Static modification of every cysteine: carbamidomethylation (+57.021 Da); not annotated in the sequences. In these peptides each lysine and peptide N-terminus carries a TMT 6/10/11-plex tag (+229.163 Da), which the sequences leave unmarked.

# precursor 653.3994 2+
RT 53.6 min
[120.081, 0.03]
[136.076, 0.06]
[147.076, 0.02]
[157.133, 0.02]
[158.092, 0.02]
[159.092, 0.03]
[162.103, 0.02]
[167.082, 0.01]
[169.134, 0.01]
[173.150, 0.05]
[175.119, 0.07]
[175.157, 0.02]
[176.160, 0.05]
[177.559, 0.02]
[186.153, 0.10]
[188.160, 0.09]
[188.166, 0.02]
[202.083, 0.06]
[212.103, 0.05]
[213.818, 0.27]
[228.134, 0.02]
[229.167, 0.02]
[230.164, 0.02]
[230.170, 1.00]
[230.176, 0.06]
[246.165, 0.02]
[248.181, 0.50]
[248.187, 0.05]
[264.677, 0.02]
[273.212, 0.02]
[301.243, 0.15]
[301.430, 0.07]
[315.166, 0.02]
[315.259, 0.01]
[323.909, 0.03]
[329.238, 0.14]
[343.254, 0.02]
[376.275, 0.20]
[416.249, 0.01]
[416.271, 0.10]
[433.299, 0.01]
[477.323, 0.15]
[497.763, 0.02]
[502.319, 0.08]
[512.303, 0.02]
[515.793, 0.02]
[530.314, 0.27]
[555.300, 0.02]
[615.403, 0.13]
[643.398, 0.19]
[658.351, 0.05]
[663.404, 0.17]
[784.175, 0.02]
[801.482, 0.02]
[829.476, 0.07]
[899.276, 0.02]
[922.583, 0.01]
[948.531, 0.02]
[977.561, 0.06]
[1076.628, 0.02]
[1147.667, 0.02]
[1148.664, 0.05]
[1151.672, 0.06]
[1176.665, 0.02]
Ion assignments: 376.275 = y1 +K; 477.323 = y2 +T; 663.404 = y3 +W; 977.561 = y6 +SNI; 329.238 = b1 +V; 416.271 = b2 +S; 530.314 = b3 +N; 643.398 = b4 +I; 829.476 = b5 +W; 512.303 = b3-H2O; 301.243 = a1; 502.319 = a3; 615.403 = a4; 801.482 = a5; 315.166 = internal SNI; 159.092 = immonium W; 230.170 = whole tag
Proposed peptide: VSNIWTK 99%
Modified residues: only the fixed ones; Chemical formula: C55[13C]8H102N12[15N]2O15; Calculated monoisotopic mass: 1304.7858 Da; Precursor mass error: -1.2 ppm; Intensity explained: 56%; Cleavages seen: 6 of 6; Order taken from the database: none

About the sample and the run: This sample is of Mus musculus origin. Sample conditions: run type: fraction series; material: hippocampus; time: 12 months of age; extract: RIPA-insoluble fraction (8 M urea, 2% SDS); tmt mix: wild type and N40K transgenic; fraction: 33. The protein sample was treated with trypsin for digestion. Instrument: Q Exactive HF (fragmentation by HCD).